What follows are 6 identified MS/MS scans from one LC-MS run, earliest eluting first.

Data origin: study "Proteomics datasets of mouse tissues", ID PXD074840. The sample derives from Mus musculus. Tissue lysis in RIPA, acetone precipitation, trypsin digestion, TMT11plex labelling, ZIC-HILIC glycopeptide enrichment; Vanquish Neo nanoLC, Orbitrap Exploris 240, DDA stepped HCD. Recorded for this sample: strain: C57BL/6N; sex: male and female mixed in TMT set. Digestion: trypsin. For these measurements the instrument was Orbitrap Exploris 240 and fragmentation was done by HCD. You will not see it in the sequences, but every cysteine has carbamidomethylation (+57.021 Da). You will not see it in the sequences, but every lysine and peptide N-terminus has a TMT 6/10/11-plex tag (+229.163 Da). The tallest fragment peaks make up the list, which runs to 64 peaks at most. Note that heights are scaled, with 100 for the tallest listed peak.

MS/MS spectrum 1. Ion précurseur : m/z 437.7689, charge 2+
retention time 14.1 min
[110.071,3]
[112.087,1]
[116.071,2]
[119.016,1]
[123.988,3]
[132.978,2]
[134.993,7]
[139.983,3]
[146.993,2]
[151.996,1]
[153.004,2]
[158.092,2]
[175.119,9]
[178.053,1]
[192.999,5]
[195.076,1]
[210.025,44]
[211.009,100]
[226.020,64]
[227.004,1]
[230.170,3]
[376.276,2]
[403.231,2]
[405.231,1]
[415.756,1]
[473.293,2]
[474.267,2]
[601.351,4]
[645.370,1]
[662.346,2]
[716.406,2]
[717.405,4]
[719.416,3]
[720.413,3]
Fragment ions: 175.12 y1 +R, 473.29 b3 +ATA, 601.35 b5 +GA, 158.09 y1-NH3, 112.09 imm R-NH3, 230.17 whole tag
Candidate peptides: {"ATAGAVR": "strong"}
PTMs: only the fixed ones
Mass error: -0.3 ppm
Stretches of unproven order: A1-A3, G4-A5

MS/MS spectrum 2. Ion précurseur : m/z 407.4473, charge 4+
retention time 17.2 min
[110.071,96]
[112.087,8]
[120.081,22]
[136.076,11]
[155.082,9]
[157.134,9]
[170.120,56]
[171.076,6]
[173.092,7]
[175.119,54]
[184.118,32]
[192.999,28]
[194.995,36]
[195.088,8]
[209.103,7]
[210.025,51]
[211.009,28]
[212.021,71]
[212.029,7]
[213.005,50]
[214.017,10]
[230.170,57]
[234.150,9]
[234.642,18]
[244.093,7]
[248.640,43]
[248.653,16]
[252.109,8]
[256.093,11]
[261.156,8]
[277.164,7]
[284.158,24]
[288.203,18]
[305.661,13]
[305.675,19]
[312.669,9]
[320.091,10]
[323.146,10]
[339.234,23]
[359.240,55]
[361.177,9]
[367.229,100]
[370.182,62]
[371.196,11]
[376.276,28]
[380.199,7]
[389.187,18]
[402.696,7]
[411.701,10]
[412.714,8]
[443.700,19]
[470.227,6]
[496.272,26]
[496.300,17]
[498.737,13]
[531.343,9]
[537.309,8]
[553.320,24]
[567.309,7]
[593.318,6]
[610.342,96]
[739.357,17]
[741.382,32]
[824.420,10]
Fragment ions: 175.12 y1 +R, 288.20 y2 +I, 359.24 y3 +A, 496.30 y4 +H, 248.65 y4^2, 553.32 y5 +G, 277.16 y5^2, 610.34 y6 +G, 305.68 y6^2, 741.38 y7 +M, 371.20 y7^2, 367.23 b1 +H, 184.12 b1^2, 496.27 b2 +E, 248.64 b2^2, 567.31 b3 +A, 284.16 b3^2, 312.67 b4^2 +G, 739.36 b5 +D, 370.18 b5^2, 443.70 b6^2 +M[+15.9949], 593.32 y6-NH3, 824.42 y8-CH4SO, 361.18 b5-H2O^2, 339.23 a1, 195.09 internal GH, 209.10 internal HA, 244.09 internal AGD, 252.11 internal GGH, 320.09 internal GDM[+15.9949], 323.15 internal GGHA, 110.07 imm H, 112.09 imm R-NH3, 230.17 whole tag
Candidate peptides: {"HEAGDM[+15.9949]MGGHAIR": "very strong"}
PTMs: oxidation on M6
Mass error: -0.3 ppm
Stretches of unproven order: none

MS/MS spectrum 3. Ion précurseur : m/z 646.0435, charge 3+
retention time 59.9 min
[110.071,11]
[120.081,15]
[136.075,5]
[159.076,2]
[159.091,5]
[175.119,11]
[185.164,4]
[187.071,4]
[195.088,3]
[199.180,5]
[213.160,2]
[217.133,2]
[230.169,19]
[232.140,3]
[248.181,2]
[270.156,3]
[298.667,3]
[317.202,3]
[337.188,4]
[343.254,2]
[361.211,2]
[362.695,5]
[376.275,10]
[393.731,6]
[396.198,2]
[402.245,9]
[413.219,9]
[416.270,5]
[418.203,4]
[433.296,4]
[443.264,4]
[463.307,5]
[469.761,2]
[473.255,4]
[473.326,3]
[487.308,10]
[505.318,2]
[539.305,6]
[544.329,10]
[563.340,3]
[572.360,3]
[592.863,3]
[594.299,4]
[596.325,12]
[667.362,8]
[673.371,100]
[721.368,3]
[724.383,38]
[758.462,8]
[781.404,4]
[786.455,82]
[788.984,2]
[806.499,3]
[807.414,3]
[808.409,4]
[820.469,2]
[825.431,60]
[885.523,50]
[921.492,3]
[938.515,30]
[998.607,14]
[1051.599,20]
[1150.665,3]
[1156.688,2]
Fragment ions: 175.12 y1 +R, 232.14 y2 +G, 402.25 y4 +GI, 539.31 y5 +H, 270.16 y5^2, 596.33 y6 +G, 298.67 y6^2, 667.36 y7 +A, 724.38 y8 +G, 362.70 y8^2, 825.43 y9 +T, 413.22 y9^2, 938.52 y10 +I, 469.76 y10^2, 1051.60 y11 +L, 1150.67 y12 +V, 317.20 b1 +S, 416.27 b2 +V, 487.31 b3 +A, 544.33 b4 +G, 673.37 b5 +E, 786.46 b6 +I, 885.52 b7 +V, 998.61 b8 +L, 807.41 y9-H2O, 808.41 y9-NH3, 921.49 y10-NH3, 758.46 a6, 159.08 internal TG, 185.16 internal IV-CO, 187.07 internal GE, 195.09 internal GH, 213.16 internal IV, 110.07 imm H, 230.17 whole tag
Candidate peptides: {"SVAGEIVLITGAGHGIGR": "very strong"}
PTMs: only the fixed ones
Mass error: -0.9 ppm
Stretches of unproven order: G15-I16

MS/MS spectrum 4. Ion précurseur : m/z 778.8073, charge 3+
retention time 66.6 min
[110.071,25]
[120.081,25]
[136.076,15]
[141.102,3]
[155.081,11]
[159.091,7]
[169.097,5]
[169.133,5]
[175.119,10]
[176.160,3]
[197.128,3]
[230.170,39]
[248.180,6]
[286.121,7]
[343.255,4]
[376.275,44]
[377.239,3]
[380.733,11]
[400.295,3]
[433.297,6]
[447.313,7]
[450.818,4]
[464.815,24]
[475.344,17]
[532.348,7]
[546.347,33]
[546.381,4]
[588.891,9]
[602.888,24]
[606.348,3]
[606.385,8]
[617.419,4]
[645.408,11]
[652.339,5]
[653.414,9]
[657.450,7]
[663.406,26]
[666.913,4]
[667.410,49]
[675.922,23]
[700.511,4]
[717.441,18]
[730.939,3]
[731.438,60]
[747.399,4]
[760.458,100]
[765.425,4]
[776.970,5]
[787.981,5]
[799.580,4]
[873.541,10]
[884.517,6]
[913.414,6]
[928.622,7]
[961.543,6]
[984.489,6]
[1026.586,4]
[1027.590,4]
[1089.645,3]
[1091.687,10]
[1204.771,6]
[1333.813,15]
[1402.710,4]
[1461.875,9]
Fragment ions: 376.28 y1 +K, 475.34 y2 +V, 606.39 y3 +M, 663.41 y4 +G, 760.46 y5 +P, 380.73 y5^2, 873.54 y6 +L, 343.26 b1 +L, 700.51 b2 +K, 799.58 b3 +V, 400.30 b3^2, 928.62 b4 +E, 464.82 b4^2, 1091.69 b5 +Y, 546.35 b5^2, 1204.77 b6 +L, 602.89 b6^2, 1333.81 b7 +E, 667.41 b7^2, 1461.88 b8 +Q, 731.44 b8^2, 787.98 b9^2 +L, 155.08 internal PG, 286.12 internal PGM, 136.08 imm Y, 230.17 whole tag
Candidate peptides: {"LKVEYLEQLPGMVK": "very strong"}
PTMs: only the fixed ones
Mass error: -0.0 ppm
Stretches of unproven order: none

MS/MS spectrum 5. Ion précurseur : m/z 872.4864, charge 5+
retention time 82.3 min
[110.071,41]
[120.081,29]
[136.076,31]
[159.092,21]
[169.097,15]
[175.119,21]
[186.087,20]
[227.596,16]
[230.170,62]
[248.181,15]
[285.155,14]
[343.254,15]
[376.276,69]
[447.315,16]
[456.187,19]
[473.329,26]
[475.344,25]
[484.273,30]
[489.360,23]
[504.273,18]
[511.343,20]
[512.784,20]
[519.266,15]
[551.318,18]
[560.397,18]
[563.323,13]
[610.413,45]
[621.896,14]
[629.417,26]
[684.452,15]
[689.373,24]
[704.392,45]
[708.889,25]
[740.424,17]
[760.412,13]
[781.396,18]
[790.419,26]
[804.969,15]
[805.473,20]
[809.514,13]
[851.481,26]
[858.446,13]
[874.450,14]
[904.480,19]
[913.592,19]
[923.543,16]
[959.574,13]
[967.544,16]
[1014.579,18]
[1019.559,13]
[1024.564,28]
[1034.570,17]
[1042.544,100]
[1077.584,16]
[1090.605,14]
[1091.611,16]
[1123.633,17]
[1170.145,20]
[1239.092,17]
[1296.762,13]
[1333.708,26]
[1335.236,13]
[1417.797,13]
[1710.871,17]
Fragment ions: 175.12 y1 +R, 519.27 y4 +GTW, 689.37 y6 +GL, 760.41 y7 +A, 874.45 y8 +N, 1042.54 y10 +PA, 1090.61 y18^2, 343.25 b1 +L, 511.34 b3 +PA, 610.41 b4 +V, 967.54 b8, 1024.56 b9 +G, 1123.63 b10 +V, 285.16 internal VGQ, 456.19 internal PGDW, 629.42 internal SALK, 159.09 imm W, 230.17 whole tag
Candidate peptides: {"LPAVGGNEGVGQVIAVGSSVSALKPGDWVIPANAGLGTWR": "strong"}
PTMs: only the fixed ones
Mass error: +0.1 ppm
Stretches of unproven order: P2-A3, G5-E8, G11-A22, L23-I30, P31-A32, G35-L36, G37-W39

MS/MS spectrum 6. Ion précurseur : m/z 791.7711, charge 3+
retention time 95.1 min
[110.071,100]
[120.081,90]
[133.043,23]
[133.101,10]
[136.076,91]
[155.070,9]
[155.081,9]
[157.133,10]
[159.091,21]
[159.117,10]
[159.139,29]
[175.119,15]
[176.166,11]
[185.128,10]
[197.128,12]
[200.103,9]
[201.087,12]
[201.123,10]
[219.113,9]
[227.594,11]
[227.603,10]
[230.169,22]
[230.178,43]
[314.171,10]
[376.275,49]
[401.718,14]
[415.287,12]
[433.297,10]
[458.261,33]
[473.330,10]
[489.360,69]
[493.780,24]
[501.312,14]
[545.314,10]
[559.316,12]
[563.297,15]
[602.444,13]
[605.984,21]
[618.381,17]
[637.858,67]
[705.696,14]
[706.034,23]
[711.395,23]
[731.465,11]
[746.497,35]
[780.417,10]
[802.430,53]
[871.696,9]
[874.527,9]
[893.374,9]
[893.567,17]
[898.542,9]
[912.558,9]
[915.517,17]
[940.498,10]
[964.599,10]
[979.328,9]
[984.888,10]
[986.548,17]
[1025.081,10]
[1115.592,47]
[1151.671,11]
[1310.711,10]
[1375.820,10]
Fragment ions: 376.28 y1 +K, 489.36 y2 +L, 602.44 y3 +L, 746.50 y5 +GS, 893.57 y6 +F, 964.60 y7 +A, 545.31 b3 +TVD, 802.43 b5 +WA, 915.52 b6 +L, 986.55 b7 +A, 1115.59 b8 +E, 314.17 internal LAE, 120.08 imm F, 136.08 imm Y, 159.09 imm W, 230.17 whole tag
Candidate peptides: {"TVDWALAEYMAFGSLLK": "very strong"}
PTMs: only the fixed ones
Mass error: +2.5 ppm
Stretches of unproven order: T1-D3, W4-A5, Y9-M10, G13-S14